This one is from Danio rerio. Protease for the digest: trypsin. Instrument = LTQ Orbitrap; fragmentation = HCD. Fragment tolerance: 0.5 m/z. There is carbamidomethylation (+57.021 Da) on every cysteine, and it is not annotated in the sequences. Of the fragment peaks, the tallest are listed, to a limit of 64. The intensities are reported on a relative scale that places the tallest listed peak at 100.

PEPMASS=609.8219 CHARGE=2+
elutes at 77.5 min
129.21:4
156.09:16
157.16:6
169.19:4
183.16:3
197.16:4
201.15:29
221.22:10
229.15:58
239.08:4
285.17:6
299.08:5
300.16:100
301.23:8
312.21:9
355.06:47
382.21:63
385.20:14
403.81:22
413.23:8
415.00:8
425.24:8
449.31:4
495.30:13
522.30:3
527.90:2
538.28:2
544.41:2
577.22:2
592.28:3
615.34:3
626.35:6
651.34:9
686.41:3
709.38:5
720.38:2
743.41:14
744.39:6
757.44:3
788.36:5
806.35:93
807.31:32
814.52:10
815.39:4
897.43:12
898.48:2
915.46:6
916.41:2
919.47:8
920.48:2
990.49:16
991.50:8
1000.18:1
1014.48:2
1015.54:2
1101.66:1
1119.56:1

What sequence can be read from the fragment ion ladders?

Precursor m/z 609.8219 at 2+ works out to 1217.629 Da neutral mass.

Starting from water plus a proton (19.018), the y series reads from the C-terminus:
y1 156.09: +137.07 = H
y2 285.17: +129.08 = E
y3 382.21: +97.04 = P
y4 495.30: +113.09 = L/I
y6 709.38: +214.08 = possibly D + V, or L/I + T
y7 806.35: +96.97 = P
y8 919.47: +113.12 = L/I
y9 990.49: +71.02 = A
y10 1119.56: +129.07 = E
Last y -> MH+ (whole peptide): 99.08 = V

Start at 1.007 (a proton) and follow the b series from the N-terminus:
b2 229.15: +228.14 = possibly D + L/I, or E + V, or M + P, or N + N
b3 300.16: +71.01 = A
b4 413.23: +113.07 = L/I

So far the sequence reads VEALP[214.08 Da]LPEH, with masses in place of the unread parts. I and L are not distinguished.

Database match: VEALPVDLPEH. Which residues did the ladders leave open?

214.08 Da is VD, whose residues add up to 214.095.
Total: 1217.629 Da calculated, 1217.629 Da from the precursor.

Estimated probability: 0.99
Ion assignments: 300.16 -> b3; 806.35 -> y7; 382.21 -> y3; 229.15 -> b2; 355.06 -> y6²⁺; 807.31 -> y7 isotope; 201.15 -> a2; 403.81 -> y7²⁺; 990.49 -> y9; 156.09 -> y1; 385.20 -> a4; 495.30 -> y4; 413.23 -> b4; 991.50 -> y9 isotope; 919.47 -> y8; 285.17 -> y2; 788.36 -> y7-H2O; 709.38 -> y6; 592.28 -> y5-H2O; 920.48 -> y8 isotope; 1101.66 -> y10-H2O; 1119.56 -> y10